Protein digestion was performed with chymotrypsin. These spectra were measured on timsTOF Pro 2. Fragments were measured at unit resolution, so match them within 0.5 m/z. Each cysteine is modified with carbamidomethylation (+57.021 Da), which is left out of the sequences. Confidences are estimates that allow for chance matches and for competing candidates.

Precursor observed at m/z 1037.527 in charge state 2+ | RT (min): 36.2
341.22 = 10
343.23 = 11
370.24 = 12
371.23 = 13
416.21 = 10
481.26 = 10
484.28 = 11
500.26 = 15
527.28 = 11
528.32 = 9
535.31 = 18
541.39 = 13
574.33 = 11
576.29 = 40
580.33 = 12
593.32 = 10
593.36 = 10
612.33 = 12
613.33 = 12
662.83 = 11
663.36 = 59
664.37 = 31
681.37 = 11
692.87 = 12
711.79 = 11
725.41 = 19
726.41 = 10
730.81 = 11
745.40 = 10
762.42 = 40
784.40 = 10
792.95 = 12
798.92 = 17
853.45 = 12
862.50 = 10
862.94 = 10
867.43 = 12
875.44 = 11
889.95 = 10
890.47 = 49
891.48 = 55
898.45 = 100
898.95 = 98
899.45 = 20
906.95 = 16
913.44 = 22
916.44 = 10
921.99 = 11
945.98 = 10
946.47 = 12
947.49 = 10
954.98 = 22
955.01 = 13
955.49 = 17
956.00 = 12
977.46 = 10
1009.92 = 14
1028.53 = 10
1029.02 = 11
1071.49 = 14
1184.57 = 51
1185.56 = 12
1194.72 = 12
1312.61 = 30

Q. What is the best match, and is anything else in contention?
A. [+42.0106]-AASVEQREGTIQVQGQALF
Certainty: near certain

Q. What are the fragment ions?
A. 343.23 a4, 371.23 b4, 500.26 b5, 535.31 y5, 663.36 y6, 664.37 y6 M+1, 745.40 y7-NH3, 762.42 y7, 784.40 b7, 890.47 y8, 898.45 b17++, 913.44 b8, 1028.53 precursor-H2O++, 1071.49 b10, 1184.57 b11, 1185.56 b11 M+1, 1312.61 b12

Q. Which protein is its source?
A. Putative protein-lysine deacylase ABHD14B (ABHD14B, Q96IU4), residues 2 to 20.

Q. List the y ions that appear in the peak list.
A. y5, y6, y7 and y8.

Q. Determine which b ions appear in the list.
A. b4, b5, b7, b8, b10, b11, b12 and b17.

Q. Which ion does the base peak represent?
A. You are looking at b17++ at m/z 898.45, which corresponds to the first 17 residues (AASVEQREGTIQVQGQA), charge 2+.